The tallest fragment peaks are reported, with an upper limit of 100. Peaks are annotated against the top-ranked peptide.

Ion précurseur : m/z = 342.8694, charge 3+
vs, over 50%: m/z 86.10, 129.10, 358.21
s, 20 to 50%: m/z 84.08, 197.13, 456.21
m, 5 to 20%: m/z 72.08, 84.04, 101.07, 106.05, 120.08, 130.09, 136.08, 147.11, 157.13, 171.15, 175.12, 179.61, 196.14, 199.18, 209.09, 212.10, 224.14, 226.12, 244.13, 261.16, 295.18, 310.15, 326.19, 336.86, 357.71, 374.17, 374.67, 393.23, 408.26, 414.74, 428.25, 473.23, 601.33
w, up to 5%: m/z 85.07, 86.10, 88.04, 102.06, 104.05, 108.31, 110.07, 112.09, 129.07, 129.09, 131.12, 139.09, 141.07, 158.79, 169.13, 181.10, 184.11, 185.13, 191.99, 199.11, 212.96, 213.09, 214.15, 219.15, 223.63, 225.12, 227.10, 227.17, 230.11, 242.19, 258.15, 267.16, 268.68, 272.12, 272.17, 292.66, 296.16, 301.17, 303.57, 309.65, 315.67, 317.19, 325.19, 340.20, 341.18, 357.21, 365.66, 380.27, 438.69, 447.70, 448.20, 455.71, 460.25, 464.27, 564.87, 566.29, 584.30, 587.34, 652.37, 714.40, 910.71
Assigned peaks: y1 +K 147.11, y2 +N 261.16, y3 +P 358.21, y3^2+ 179.61, y4 +D 473.23, y5 +K 601.33, y5^2+ 301.17, y6^2+ +L 357.71, y7^2+ +A 393.23, y1-H2O 129.10, y1-NH3 130.09, y2-NH3 244.13, y3-H2O 340.20, y3-NH3 341.18, y4-NH3 456.21, y5-NH3 584.30, y5-NH3^2+ 292.66, b2-H2O 224.14, b2-NH3 225.12, b3-H2O 295.18, b3-NH3 296.16, b4-H2O 408.26, b5-H2O^2+ 268.68, b6-NH3 652.37, b6-H2O^2+ 326.19, a1 101.07, a2 214.15, parent-H2O^3+ 336.86, int(LA-CO) 157.13, int(PN-CO) 184.11, int(LA) 185.13, int(PN) 212.10, int(DP) 213.09, int(LK) 242.19, int(LKD) 357.21, int(ALKD) 428.25, Imm-Q-NH3 84.04, Imm-K-NH3 84.08, Imm-L/I 86.10, Imm-D 88.04
First choice: QLALKDPNK - 99%
Modifications: none; Elemental formula: C45H79N13O14; Monoisotopic mass: 1025.5869 Da; Precursor mass error: -0.6 ppm; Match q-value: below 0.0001; Neutral mass: 1025.586 Da; Stretches of unproven order: Q1-L2

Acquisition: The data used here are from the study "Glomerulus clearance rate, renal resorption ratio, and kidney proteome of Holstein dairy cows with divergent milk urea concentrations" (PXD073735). Source species: Bos taurus. Sample details: strain: German Holstein; material: kidney cortex and medulla; medium: total mixed ration, 15% crude protein. The proteins had been digested by trypsin. The peptides were measured on Q Exactive HF.